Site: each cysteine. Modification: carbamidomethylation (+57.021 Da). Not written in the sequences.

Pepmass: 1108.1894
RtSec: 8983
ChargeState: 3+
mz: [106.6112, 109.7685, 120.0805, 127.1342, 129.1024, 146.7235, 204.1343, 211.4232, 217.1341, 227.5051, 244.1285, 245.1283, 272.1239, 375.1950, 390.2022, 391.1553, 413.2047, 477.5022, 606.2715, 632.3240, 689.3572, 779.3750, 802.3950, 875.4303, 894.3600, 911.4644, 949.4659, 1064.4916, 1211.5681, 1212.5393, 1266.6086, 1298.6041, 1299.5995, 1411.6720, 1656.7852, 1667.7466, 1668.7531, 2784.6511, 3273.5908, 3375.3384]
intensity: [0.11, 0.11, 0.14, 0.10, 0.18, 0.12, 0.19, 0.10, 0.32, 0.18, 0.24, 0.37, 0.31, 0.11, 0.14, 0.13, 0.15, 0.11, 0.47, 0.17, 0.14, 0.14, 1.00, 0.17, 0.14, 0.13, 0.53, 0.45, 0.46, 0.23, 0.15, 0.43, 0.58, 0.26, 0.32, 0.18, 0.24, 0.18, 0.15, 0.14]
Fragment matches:
| m/z | ion |
|---|---|
| 204.1343 | y2 +GK |
| 390.2022 | y4 +AD |
| 606.2715 | y6 +TD |
| 802.3950 | y8 +PV |
| 949.4659 | y9 +F |
| 1064.4916 | y10 +D |
| 1211.5681 | y11 +F |
| 1298.6041 | y12 +S |
| 1411.6720 | y13 +L |
| 272.1239 | b3 +DGV |
| 1667.7466 | b16 |
| 129.1024 | y1-H2O |
| 244.1285 | a3 |
| 217.1341 | internal PF-CO |
| 245.1283 | internal PF |
| 413.2047 | internal PVTD |
| 120.0805 | Imm-F |
| 1299.5995 | y12 iso1 |
| 1668.7531 | b16 iso1 |
Ranked matches:
  DGVEGSTFDQFGKIDAPFLSFDFPVTDADGK, highly likely, 90%
Modifications: none | Elemental formula: C151H216N34O51 | Precursor mass error: +3.3 ppm | Matched intensity: 68% | Backbone bonds with an ion: 11 of 30 | Protein's organism: Saccharomyces cerevisiae

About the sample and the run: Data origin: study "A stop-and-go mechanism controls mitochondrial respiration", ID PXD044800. Sample: Saccharomyces cerevisiae. Digestion was done with trypsin. The measurements were made on Orbitrap Exploris 480.